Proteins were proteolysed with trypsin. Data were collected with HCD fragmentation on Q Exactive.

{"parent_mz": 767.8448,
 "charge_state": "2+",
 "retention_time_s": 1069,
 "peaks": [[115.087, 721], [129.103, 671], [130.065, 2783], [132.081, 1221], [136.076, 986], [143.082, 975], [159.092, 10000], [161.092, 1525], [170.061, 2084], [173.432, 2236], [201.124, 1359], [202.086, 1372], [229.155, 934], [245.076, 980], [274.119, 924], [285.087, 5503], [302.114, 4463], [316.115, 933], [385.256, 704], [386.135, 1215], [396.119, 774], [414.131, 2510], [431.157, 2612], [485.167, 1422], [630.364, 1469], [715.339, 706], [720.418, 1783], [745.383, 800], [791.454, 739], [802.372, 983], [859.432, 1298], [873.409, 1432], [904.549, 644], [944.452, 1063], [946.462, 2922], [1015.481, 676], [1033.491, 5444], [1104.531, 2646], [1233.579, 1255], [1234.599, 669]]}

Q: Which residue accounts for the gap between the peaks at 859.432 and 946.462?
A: The gap equals 87.030 and corresponds to serine (S), which has a residue mass of 87.032.

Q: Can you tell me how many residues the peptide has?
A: Number of residues: 14.

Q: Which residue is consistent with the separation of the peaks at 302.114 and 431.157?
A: Peak-to-peak difference 129.043; matches glutamate (E), residue mass 129.043.

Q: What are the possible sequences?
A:
#1 WDEASSNDRLEAAA (99%)

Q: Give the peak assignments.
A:
143.082 → y2-H2O
159.092 → Imm-W
161.092 → y2
245.076 → int(DE)
274.119 → a2
302.114 → b2
316.115 → int(DEA)
431.157 → b3
630.364 → y6
745.383 → y7
859.432 → y8
946.462 → y9
1015.481 → y10-H2O
1033.491 → y10
1104.531 → y11
1233.579 → y12

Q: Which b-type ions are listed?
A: b2 and b3.

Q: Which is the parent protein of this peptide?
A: Protein RISC-INTERACTING CLEARING 3'-5' EXORIBONUCLEASE 1 (RICE1, Q9SF21), residues 172 to 185 (shared; other genes: 1).

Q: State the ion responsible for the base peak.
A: The peak at m/z 159.092 belongs to Imm-W, i.e. the immonium ion of tryptophan.

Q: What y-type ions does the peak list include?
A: y2, y6, y7, y8, y9, y10, y11 and y12.